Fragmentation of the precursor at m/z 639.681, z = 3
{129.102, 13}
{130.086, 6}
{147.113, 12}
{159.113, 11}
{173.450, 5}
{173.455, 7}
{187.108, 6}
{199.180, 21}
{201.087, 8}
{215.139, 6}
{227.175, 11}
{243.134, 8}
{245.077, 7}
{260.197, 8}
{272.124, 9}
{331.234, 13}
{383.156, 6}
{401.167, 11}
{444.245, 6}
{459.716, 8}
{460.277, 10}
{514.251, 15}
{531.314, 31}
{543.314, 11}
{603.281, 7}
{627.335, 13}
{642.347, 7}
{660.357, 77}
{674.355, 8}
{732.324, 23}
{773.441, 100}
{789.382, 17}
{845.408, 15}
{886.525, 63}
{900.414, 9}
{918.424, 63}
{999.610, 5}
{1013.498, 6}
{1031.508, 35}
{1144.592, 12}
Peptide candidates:
#1 SVKEVMDEILIEAEAIK	firm
Mods: none; Molecular formula: C84H145N19O29S; Calculated monoisotopic mass: 1916.0176 Da; Bonds covered: 14 of 16; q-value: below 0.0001; Species: Sulfurospirillum multivorans
Fragment assignments:
{129.102, 13} <y1-H2O>
{130.086, 6} <y1-NH3>
{147.113, 12} <y1>
{159.113, 11} <a2>
{173.450, 5} <unassigned>
{173.455, 7} <unassigned>
{187.108, 6} <b2>
{199.180, 21} <IL-CO internal>
{201.087, 8} <EA internal>
{215.139, 6} <EI-CO internal>
{227.175, 11} <IL internal>
{243.134, 8} <EI internal>
{245.077, 7} <DE internal>
{260.197, 8} <y2>
{272.124, 9} <AEA internal>
{331.234, 13} <y3>
{383.156, 6} <unassigned>
{401.167, 11} <EAEA internal>
{444.245, 6} <b4>
{459.716, 8} <b8++>
{460.277, 10} <y4>
{514.251, 15} <unassigned>
{531.314, 31} <y5>
{543.314, 11} <b5>
{603.281, 7} <unassigned>
{627.335, 13} <unassigned>
{642.347, 7} <y6-H2O>
{660.357, 77} <y6>
{674.355, 8} <b6>
{732.324, 23} <unassigned>
{773.441, 100} <y7>
{789.382, 17} <b7>
{845.408, 15} <unassigned>
{886.525, 63} <y8>
{900.414, 9} <b8-H2O>
{918.424, 63} <b8>
{999.610, 5} <y9>
{1013.498, 6} <b9-H2O>
{1031.508, 35} <b9>
{1144.592, 12} <b10>

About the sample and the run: Species in the dataset: Sulfurospirillum multivorans and Sulfurospirillum cavolei NBRC 109482. Experimental condition: material: cells; extract: crude extract, short SDS gel cleanup. Protease used: trypsin. Run on Orbitrap Fusion, fragmented with HCD.